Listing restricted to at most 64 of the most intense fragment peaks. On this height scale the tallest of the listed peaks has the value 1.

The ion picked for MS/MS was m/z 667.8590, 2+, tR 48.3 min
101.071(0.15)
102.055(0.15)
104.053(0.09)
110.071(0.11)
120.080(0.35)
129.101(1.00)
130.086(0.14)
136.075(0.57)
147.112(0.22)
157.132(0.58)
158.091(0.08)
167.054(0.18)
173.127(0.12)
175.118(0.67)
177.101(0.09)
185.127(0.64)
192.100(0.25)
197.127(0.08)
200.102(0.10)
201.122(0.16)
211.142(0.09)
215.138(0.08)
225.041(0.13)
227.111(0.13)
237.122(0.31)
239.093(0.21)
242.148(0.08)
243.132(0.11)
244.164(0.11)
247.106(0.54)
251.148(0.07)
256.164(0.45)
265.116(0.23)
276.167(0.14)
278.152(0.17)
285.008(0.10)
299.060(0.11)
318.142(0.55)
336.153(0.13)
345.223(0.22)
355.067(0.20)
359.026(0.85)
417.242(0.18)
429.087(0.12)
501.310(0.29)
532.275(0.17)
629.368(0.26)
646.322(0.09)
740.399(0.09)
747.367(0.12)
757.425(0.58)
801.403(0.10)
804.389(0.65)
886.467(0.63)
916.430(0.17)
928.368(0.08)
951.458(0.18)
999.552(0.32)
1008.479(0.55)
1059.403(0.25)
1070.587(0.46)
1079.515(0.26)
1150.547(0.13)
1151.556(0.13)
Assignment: YTALEQQGVAVR
ID confidence: very strong, 99%
Modified residues: none
Formula: C58H95N17O19
Theoretical neutral mass: 1333.6990 Da
Precursor mass error: +3.3 ppm
Bond coverage: 8 of 11
Protein: peptidylprolyl isomerase (FKBP15, A0A671YV90)
Protein positions: 969-980
Taxon: Sparus aurata
Precursor neutral mass: 1333.703 Da
Peak annotations:
101.071  imm(Q)
102.055  imm(E)
136.075  imm(Y)
158.091  y1-NH3
175.118  y1
237.122  a2
247.106  b2-H2O
265.116  b2
318.142  b3-H2O
336.153  b3
345.223  y3
501.310  y5
629.368  y6
740.399  y7-NH3
757.425  y7
886.467  y8
999.552  y9
1070.587  y10

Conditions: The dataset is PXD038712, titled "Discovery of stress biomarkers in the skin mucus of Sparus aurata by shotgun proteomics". In terms of species, the sample is from Sparus aurata. Experimental condition: material: skin mucus; treatment: repeated net-handling. Peptides were produced with trypsin as the protease. Instrument of acquisition: Q Exactive.